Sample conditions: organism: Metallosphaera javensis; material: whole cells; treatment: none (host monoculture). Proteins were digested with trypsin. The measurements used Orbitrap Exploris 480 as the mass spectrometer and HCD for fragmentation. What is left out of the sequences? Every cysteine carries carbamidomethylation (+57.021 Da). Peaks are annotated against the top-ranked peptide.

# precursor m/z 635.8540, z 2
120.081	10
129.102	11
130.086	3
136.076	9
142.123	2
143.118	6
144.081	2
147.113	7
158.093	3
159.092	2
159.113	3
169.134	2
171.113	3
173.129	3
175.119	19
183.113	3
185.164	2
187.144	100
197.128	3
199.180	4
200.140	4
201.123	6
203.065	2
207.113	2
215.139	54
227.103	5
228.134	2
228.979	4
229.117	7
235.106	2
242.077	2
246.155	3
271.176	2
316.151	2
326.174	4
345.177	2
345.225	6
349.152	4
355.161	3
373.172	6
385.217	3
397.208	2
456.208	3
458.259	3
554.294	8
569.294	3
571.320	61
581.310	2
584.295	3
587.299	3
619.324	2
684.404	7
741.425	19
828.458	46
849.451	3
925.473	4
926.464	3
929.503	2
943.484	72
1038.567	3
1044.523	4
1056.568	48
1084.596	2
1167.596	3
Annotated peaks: -
Sequences that fit: no reliable match